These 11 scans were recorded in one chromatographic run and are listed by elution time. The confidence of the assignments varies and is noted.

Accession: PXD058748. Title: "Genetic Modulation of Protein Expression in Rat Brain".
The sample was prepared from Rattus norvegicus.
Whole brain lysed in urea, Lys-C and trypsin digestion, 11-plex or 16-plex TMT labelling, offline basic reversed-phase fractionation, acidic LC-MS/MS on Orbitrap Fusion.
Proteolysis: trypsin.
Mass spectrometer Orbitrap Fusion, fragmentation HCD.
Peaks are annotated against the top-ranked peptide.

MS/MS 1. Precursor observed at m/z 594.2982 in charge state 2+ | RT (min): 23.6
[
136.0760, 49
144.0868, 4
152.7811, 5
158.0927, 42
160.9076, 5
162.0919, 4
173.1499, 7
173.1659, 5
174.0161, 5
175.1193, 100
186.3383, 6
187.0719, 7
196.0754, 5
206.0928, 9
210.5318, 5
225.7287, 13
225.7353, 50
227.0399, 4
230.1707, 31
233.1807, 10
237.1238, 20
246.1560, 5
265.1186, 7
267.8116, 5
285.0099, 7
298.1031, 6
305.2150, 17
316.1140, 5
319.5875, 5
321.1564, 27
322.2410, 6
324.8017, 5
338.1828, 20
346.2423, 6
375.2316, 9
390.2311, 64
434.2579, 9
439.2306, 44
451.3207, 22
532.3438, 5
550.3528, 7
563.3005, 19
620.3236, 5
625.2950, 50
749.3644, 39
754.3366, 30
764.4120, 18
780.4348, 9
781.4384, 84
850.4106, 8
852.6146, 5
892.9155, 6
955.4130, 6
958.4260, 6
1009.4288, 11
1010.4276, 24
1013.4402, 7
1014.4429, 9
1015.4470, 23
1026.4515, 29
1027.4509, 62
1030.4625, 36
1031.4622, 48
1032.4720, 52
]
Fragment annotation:
136.0760 → immonium Y
158.0927 → y1-NH3+
175.1193 → y1+
298.1031 → EGE-H2O internal
305.2150 → tag ion
316.1140 → EGE internal
321.1564 → y2-NH3+
338.1828 → y2+
434.2579 → b1+
439.2306 → y3+
563.3005 → b2+
620.3236 → b3+
625.2950 → y5+
749.3644 → b4+
754.3366 → y6+
850.4106 → b5+
Candidates, best first:
  [+304.2071]-EEGETYR (75%)
  something unlisted (25%)
Measured neutral mass: 1186.582 Da

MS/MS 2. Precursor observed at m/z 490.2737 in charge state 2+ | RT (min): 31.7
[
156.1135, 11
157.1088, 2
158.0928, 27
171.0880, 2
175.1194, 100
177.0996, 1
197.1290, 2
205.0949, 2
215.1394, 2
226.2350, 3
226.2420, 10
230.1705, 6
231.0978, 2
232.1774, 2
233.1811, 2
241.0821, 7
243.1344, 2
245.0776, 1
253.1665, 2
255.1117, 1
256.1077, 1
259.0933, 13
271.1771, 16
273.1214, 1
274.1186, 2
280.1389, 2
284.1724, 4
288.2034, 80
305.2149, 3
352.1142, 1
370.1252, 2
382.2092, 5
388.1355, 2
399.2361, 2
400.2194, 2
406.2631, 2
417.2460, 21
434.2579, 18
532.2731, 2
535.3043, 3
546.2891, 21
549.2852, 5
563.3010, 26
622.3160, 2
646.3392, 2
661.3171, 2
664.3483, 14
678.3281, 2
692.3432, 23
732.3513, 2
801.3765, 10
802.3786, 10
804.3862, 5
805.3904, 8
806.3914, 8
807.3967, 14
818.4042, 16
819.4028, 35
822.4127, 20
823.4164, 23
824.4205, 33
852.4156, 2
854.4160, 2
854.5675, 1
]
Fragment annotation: none
Candidates, best first: no peptide assigned
Measured neutral mass: 978.533 Da

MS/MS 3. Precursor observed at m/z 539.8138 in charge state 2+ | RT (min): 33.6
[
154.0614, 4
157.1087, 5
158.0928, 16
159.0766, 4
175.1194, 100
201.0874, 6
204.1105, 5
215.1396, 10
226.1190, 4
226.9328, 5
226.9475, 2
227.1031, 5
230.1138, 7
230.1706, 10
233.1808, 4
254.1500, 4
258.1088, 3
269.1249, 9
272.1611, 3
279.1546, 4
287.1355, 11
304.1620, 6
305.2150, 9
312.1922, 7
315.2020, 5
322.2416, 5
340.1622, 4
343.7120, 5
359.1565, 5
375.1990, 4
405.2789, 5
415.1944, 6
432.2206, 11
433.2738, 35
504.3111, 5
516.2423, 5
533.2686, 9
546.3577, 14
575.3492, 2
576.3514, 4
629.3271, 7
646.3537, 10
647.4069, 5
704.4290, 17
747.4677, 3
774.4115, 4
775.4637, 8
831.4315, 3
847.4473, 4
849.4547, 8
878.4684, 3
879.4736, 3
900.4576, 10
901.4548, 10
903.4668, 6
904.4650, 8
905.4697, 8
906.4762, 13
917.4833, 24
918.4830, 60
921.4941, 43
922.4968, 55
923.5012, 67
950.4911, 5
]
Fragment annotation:
157.1087 → y1-H2O+
158.0928 → y1-NH3+
175.1194 → y1+
230.1138 → TGA internal
254.1500 → LTG-H2O internal
258.1088 → GAE internal
272.1611 → LTG internal
287.1355 → y2-NH3+
304.1620 → y2+
305.2150 → tag ion
359.1565 → TGAE internal
375.1990 → y3+
405.2789 → a1+
415.1944 → y4-NH3+
432.2206 → y4+
433.2738 → b1+
516.2423 → y5-NH3+
533.2686 → y5+
546.3577 → b2+
629.3271 → y6-NH3+
646.3537 → y6+
647.4069 → b3+
704.4290 → b4+
747.4677 → a5+
775.4637 → b5+
Candidates, best first:
  [+304.2071]-QLTGAER (90%)
Theoretical neutral mass: 1077.6103 Da
Measured neutral mass: 1077.613 Da

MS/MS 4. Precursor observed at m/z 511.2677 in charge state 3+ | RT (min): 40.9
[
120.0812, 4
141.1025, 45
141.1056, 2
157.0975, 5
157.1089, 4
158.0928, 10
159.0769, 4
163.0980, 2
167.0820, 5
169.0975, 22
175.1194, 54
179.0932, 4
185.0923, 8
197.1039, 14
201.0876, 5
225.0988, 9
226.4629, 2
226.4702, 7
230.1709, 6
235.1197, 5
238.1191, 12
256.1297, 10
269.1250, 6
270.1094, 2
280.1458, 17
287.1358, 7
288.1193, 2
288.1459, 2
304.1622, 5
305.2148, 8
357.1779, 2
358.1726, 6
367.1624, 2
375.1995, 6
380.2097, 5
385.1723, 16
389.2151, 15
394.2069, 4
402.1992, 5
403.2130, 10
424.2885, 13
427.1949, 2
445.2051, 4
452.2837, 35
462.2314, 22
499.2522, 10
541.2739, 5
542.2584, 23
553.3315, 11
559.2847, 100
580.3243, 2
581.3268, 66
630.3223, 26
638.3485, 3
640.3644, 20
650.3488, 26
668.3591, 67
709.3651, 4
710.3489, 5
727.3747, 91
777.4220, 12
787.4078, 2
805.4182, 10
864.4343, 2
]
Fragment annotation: none
Candidates, best first: not identified
Measured neutral mass: 1530.781 Da

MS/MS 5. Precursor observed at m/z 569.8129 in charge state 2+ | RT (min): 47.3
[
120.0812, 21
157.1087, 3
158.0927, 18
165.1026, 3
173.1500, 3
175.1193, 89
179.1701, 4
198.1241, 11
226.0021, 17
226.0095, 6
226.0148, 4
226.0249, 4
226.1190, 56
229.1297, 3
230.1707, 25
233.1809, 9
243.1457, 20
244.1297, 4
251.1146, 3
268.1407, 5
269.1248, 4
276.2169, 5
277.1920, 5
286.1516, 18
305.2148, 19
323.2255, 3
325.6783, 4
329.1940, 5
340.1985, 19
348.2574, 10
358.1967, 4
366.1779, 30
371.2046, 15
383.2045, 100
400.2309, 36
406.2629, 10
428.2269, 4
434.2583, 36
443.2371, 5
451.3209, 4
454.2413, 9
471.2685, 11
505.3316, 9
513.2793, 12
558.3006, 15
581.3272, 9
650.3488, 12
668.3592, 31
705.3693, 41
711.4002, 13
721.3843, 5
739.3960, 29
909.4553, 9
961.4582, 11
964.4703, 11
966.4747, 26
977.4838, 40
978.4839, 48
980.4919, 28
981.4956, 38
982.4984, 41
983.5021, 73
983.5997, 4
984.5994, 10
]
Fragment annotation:
120.0812 → immonium F
157.1087 → y1-H2O+
158.0927 → y1-NH3+
175.1193 → y1+
198.1241 → PQ-CO internal
226.1190 → PQ internal
286.1516 → y2-NH3+
305.2148 → tag ion
383.2045 → y3-NH3+
400.2309 → y3+
406.2629 → a1+
434.2583 → b1+
454.2413 → y4-NH3+
471.2685 → y4+
558.3006 → y5+
581.3272 → b2+
650.3488 → b3-H2O+
668.3592 → b3+
705.3693 → y6+
711.4002 → a4+
721.3843 → b4-H2O+
739.3960 → b4+
Candidates, best first:
  [+304.2071]-EFSAPQR (85%)
  something unlisted (15%)
Theoretical neutral mass: 1137.6103 Da
Measured neutral mass: 1137.611 Da

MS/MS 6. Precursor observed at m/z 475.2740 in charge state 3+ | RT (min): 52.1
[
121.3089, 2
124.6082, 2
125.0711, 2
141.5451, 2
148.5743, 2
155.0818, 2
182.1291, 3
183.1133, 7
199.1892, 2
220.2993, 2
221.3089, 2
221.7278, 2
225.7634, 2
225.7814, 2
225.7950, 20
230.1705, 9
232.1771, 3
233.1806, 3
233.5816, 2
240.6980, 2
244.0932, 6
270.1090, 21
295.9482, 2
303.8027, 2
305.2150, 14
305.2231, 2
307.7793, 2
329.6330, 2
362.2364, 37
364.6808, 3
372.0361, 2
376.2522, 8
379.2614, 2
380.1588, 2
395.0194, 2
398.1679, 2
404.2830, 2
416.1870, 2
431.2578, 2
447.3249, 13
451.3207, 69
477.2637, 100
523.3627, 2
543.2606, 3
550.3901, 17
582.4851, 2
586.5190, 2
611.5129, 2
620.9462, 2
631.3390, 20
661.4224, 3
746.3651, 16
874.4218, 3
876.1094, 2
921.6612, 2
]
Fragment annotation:
155.0818 → PG internal
244.0932 → DQ internal
270.1090 → DPG internal
305.2150 → tag ion
362.2364 → b1+
398.1679 → PGDQ internal
451.3207 → y1+
477.2637 → b2+
550.3901 → y2+
631.3390 → b4+
661.4224 → y3-NH3+
746.3651 → b5+
874.4218 → b6+
Candidates, best first:
  [+304.2071]-GDPGDQVK[+304.2071] (90%)
Theoretical neutral mass: 1422.7964 Da
Measured neutral mass: 1422.800 Da

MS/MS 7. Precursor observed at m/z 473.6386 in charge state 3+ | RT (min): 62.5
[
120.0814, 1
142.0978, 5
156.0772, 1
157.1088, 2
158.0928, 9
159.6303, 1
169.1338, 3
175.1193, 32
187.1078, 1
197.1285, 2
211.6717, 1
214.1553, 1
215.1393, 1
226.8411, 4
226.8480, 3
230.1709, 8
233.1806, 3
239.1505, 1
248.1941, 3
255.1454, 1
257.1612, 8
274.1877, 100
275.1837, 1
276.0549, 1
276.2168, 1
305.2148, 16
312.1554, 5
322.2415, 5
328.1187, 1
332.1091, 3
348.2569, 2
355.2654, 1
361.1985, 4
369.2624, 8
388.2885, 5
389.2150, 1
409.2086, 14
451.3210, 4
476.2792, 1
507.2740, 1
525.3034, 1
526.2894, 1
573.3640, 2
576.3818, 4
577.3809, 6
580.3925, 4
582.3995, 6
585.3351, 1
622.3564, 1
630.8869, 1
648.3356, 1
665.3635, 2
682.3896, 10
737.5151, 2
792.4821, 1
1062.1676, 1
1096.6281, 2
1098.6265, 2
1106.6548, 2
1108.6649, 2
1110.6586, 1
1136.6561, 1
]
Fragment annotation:
157.1088 → y1-H2O+
158.0928 → y1-NH3+
175.1193 → y1+
257.1612 → y2-NH3+
274.1877 → y2+
305.2148 → tag ion
312.1554 → PDV internal
369.2624 → b1++
409.2086 → PPDV internal
573.3640 → b5++
585.3351 → y5+
665.3635 → y6-NH3+
682.3896 → y6+
737.5151 → b1+
Candidates, best first:
  [+304.2071]-K[+304.2071]PPDVVR (30%)
  [+304.2071]-K[+304.2071]PPVDVR (10%)
  something unlisted (60%)
Measured neutral mass: 1417.894 Da

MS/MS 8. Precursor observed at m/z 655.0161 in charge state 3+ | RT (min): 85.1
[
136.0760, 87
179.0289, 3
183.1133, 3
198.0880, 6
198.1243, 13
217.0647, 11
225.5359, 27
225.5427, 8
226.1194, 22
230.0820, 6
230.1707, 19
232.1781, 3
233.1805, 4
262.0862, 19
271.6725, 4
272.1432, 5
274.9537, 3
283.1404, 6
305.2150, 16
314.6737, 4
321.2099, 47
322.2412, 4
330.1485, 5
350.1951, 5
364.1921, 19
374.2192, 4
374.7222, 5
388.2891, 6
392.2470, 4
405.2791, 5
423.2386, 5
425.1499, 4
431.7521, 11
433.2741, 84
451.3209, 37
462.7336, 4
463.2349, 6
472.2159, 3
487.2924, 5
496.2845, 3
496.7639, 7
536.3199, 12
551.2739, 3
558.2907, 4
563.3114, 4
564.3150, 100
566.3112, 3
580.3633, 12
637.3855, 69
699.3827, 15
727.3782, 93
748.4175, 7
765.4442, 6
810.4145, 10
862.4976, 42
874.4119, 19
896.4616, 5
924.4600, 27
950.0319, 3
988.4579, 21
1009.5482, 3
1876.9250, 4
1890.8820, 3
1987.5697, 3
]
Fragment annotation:
136.0760 → immonium Y
198.1243 → PQ-CO internal
226.1194 → PQ internal
262.0862 → M[+15.9949]N internal
283.1404 → PQG internal
305.2150 → tag ion
374.2192 → y4-H2O++
405.2791 → a1+
423.2386 → y5-NH3++
425.1499 → YM[+15.9949]N internal
431.7521 → y5++
433.2741 → b1+
451.3209 → y1+
536.3199 → a2+
564.3150 → b2+
580.3633 → y2+
637.3855 → y3+
699.3827 → a3+
727.3782 → b3+
748.4175 → y4-NH3+
765.4442 → y4+
810.4145 → b4-CH4SO+
862.4976 → y5+
874.4119 → b4+
924.4600 → b5-CH4SO+
988.4579 → b5+
Candidates, best first:
  [+304.2071]-QMYM[+15.9949]NLPQGEK[+304.2071] (99%)
Theoretical neutral mass: 1962.0200 Da
Measured neutral mass: 1962.026 Da

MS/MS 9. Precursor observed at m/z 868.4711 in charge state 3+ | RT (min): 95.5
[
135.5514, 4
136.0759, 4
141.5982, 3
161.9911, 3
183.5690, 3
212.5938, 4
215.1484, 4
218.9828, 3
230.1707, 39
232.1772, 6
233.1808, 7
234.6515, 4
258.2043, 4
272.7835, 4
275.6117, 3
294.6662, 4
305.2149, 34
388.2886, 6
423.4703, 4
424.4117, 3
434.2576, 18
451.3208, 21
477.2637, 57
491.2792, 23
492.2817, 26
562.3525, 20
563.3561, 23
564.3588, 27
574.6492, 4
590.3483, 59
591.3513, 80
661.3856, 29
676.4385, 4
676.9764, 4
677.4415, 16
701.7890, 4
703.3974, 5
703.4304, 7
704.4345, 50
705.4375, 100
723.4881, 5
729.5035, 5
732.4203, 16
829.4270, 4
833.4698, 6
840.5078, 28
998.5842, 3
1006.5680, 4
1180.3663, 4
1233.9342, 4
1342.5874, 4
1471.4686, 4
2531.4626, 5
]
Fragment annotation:
305.2149 → tag ion
451.3208 → y1+
477.2637 → b2+
562.3525 → a3+
590.3483 → b3+
661.3856 → b4+
732.4203 → b5+
829.4270 → y9++
833.4698 → b6+
Candidates, best first:
  [+304.2071]-GDIAATLEDDNEGDK[+304.2071]K[+304.2071] (85%)
  something unlisted (15%)
Theoretical neutral mass: 2602.3908 Da
Measured neutral mass: 2602.391 Da

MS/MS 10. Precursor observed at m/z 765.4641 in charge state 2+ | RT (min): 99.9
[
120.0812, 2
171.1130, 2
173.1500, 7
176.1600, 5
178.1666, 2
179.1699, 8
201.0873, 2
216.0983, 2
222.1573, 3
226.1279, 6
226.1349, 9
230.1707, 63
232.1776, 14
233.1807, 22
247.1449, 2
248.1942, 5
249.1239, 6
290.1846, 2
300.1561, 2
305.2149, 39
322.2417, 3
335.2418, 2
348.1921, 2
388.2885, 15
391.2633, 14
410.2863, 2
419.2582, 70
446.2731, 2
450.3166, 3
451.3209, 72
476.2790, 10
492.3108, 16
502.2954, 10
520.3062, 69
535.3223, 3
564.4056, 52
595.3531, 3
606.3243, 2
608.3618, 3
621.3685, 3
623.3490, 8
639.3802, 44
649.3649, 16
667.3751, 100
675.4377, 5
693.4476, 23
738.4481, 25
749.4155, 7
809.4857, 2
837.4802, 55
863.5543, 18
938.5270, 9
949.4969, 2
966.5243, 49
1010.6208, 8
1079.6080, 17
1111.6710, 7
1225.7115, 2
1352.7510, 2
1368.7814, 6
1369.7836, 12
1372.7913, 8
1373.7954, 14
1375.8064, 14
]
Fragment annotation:
120.0812 → immonium F
171.1130 → GL internal
216.0983 → GTG internal
305.2149 → tag ion
391.2633 → a2+
419.2582 → b2+
451.3209 → y1+
492.3108 → a3+
502.2954 → b3-H2O+
520.3062 → b3+
564.4056 → y2+
675.4377 → y3-H2O+
693.4476 → y3+
809.4857 → a6+
837.4802 → b6+
938.5270 → a7+
966.5243 → b7+
1010.6208 → y6+
1079.6080 → b8+
1111.6710 → y7+
Candidates, best first:
  [+304.2071]-GGTGLFELK[+304.2071] (65%)
  something unlisted (35%)
Measured neutral mass: 1528.914 Da

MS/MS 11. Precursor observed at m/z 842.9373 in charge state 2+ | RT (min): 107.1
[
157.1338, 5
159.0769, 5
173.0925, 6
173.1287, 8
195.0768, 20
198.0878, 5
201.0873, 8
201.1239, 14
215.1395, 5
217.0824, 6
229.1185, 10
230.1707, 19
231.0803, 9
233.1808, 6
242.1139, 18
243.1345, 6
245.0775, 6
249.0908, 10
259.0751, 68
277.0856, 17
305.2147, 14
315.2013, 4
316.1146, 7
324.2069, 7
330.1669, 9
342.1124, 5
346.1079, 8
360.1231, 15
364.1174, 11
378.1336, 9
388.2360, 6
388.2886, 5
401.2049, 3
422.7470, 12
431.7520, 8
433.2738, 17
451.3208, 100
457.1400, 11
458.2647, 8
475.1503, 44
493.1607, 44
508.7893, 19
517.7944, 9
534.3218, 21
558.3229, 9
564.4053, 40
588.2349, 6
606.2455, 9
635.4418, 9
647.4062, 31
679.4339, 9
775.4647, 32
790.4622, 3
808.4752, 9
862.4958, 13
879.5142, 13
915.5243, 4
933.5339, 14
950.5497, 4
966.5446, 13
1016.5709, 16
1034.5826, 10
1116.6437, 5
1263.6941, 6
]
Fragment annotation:
159.0769 → SA internal
173.0925 → AE-CO internal
173.1287 → LS-CO internal
201.0873 → AE internal
201.1239 → LS internal
217.0824 → TD internal
229.1185 → DL internal
245.0775 → ED internal
249.0908 → a2+
259.0751 → b2-H2O+
277.0856 → b2+
305.2147 → tag ion
316.1146 → AED internal
330.1669 → TDL internal
346.1079 → M[+15.9949]TD-H2O internal
360.1231 → b3-H2O+
364.1174 → M[+15.9949]TD internal
378.1336 → b3+
401.2049 → LSAE internal
451.3208 → y1+
475.1503 → b4-H2O+
493.1607 → b4+
564.4053 → y2+
588.2349 → b5-H2O+
606.2455 → b5+
679.4339 → y3+
790.4622 → y4-H2O+
808.4752 → y4+
879.5142 → y5+
966.5446 → y6+
Candidates, best first:
  [+42.0106]-SM[+15.9949]TDLLSAEDIK[+304.2071] (99%)
Theoretical neutral mass: 1683.8562 Da
Source protein: Parvalbumin alpha (Pvalb, P02625)
Residues: 2-13
Measured neutral mass: 1683.860 Da
Apparently also in the isolation window: [+304.2071]-QTLQSATVEAIEADEAIK[+304.2071]/3 at m/z 842.47, with b2+ 534.3218, y3+ 635.4418, b3+ 647.4062, b4+ 775.4647, b5+ 862.4958, b6+ 933.5339, y6+ 950.5497, b7+ 1034.5826